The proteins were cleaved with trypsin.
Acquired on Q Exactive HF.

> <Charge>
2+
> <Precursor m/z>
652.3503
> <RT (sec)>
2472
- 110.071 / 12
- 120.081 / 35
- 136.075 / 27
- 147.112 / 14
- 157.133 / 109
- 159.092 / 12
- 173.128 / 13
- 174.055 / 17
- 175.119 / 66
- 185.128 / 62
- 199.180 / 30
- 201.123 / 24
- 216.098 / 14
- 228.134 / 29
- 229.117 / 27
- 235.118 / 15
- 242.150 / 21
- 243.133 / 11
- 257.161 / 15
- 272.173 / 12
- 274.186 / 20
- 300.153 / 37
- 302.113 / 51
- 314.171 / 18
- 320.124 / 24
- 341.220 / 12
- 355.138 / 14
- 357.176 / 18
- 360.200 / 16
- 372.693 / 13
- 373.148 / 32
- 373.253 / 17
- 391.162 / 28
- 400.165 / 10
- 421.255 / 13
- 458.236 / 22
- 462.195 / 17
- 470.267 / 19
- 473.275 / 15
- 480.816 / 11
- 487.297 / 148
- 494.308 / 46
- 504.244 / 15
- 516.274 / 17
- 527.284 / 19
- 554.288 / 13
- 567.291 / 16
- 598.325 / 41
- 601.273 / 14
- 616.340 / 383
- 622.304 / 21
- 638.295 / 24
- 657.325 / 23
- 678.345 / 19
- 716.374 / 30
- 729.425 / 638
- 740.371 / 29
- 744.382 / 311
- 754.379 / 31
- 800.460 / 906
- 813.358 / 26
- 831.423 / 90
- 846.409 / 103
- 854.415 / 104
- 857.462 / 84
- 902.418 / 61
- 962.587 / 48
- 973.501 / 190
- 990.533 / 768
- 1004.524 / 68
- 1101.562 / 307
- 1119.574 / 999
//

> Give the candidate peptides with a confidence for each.
AIEW[Trp->Kynurenin]AIENVVR, highly likely, 90%

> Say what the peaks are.
175.12 [y1]; 274.19 [y2]; 373.25 [y3]; 487.30 [y4]; 616.34 [y5]; 729.43 [y6]; 800.46 [y7]; 990.53 [y8]; 1119.57 [y9]; 185.13 [b2]; 314.17 [b3]; 504.24 [b4]; 257.16 [y2-NH3]; 470.27 [y4-NH3]; 598.33 [y5-H2O]; 973.50 [y8-NH3]; 1101.56 [y9-H2O]; 157.13 [a2]; 243.13 [int(IE)]; 302.11 [int(EW[Trp->Kynurenin]-H2O)]; 320.12 [int(EW[Trp->Kynurenin])]; 357.18 [int(IEN)]; 373.15 [int(EW[Trp->Kynurenin]A-H2O)]; 391.16 [int(EW[Trp->Kynurenin]A)]; 159.09 [immonium W]

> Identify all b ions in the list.
b2, b3 and b4.

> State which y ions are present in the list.
y1, y2, y3, y4, y5, y6, y7, y8 and y9.

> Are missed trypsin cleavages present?
Missed sites: 0.